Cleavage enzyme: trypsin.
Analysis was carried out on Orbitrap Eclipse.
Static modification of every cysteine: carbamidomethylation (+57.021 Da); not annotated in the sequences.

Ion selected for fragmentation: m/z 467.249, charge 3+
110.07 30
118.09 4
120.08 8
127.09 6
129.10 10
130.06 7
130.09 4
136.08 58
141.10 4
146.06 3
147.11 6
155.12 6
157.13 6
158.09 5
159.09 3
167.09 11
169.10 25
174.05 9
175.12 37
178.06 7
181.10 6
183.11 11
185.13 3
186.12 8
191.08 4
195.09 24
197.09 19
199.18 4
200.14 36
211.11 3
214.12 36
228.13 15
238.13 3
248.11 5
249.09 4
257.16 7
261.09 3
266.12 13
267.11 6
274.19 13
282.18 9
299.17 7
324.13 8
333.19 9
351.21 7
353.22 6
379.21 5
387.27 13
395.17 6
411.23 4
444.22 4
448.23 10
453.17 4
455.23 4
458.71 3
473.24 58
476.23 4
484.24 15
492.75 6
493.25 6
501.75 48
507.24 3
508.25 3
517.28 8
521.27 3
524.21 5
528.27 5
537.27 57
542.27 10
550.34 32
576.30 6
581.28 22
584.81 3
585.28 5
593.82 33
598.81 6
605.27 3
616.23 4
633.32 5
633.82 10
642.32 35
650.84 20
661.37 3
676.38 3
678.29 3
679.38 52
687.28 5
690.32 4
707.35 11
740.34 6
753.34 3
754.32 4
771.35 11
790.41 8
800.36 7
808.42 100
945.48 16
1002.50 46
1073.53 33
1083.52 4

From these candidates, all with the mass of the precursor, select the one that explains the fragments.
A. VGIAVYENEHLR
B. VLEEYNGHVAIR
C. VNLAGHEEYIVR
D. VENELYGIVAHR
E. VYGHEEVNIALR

Option C. b and y ions matched: 2 for A, 2 for B, 15 for C, 3 for D and 2 for E.

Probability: 99%
Ion assignments:
808.42  y6
136.08  Imm-Y
473.24  y7(2+)
537.27  y9(2+)
679.38  y5
501.75  y8(2+)
1002.50  y8
175.12  y1
214.12  b2
200.14  int(NL-CO)
642.32  y11-NH3(2+)
593.82  y10(2+)
1073.53  y9
550.34  y4
110.07  Imm-H
195.09  int(GH)
650.84  y11(2+)
197.09  b2-NH3
945.48  y7
228.13  int(NL)
274.19  y2
387.27  y3
266.12  int(AGH)
167.09  int(GH-CO)
186.12  a2
324.13  int(GHE)
790.41  y6-H2O
257.16  y2-NH3
299.17  int(NLA)
267.11  int(HE)
157.13  int(LA-CO)
395.17  int(AGHE)
493.25  y8-H2O(2+) 13C
492.75  y8-H2O(2+)
528.27  y9-H2O(2+)
379.21  int(LAGH)
158.09  y1-NH3
453.17  int(GHEE)
661.37  y5-H2O
185.13  int(LA)
584.81  y10-H2O(2+)